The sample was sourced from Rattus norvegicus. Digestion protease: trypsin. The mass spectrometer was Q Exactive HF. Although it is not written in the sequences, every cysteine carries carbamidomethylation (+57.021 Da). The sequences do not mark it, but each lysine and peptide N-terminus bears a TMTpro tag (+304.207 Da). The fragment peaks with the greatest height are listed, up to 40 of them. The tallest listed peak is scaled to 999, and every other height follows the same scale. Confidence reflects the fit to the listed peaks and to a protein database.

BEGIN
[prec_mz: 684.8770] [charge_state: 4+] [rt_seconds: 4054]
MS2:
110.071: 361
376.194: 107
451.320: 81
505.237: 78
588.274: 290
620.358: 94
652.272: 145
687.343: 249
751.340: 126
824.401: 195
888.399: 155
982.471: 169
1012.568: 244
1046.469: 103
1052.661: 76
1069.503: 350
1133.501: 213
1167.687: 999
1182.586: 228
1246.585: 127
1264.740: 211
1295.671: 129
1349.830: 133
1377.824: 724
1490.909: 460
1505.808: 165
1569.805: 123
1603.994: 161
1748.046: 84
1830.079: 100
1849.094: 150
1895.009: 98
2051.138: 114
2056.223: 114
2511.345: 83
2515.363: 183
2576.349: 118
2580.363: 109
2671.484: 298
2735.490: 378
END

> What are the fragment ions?
imm H at 110.071, y4 at 376.194, y5 at 505.237, y6-CH4SO at 588.274, b3 at 620.358, y6 at 652.272, y7-CH4SO at 687.343, y7 at 751.340, y8-CH4SO at 824.401, y8 at 888.399, y10-CH4SO at 982.471, y10 at 1046.469, b4 at 1052.661, y11-CH4SO at 1069.503, y11 at 1133.501, b5 at 1167.687, y12-CH4SO at 1182.586, y12 at 1246.585, b6 at 1264.740, y13-CH4SO at 1295.671, a7 at 1349.830, b7 at 1377.824, b8 at 1490.909, y15-CH4SO at 1505.808, y15 at 1569.805, b9 at 1603.994, b11 at 1748.046, b12 at 1849.094

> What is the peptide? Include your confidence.
SLDKDPLLLSGTHVM(ox)EGSGR
Conf.: secure, 99%

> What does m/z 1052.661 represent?
m/z 1052.661 is assigned as b4, that is, the first 4 residues (SLDK), charge 1+.

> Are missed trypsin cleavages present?
The peptide has 1, after K4.

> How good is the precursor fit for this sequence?
The m/z should be 684.8766 in theory, so the error is +0.6 ppm.

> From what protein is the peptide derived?
Plasma membrane calcium-transporting ATPase 1 (Atp2b1, P11505), residues 253 to 272.